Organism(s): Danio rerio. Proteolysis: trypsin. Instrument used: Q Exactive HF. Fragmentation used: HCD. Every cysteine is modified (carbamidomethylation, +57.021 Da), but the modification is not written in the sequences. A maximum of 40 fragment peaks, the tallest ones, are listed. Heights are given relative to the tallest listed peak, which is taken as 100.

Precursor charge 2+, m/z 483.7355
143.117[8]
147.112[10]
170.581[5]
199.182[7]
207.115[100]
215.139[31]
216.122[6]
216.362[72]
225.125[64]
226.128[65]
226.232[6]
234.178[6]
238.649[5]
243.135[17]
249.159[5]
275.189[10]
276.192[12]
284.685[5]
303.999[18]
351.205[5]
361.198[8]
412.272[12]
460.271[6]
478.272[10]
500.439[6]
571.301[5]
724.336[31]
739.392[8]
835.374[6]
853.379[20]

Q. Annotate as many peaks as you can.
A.
225.125	b2-H2O
215.139	a2
724.336	y6
853.379	y7
243.135	b2
478.272	y4
147.112	y1
835.374	y7-H2O

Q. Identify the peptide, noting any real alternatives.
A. LEMDSMLK [95%]

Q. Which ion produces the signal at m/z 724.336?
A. What appears at m/z 724.336 is y6, namely the last 6 residues (MDSMLK), charge 1+.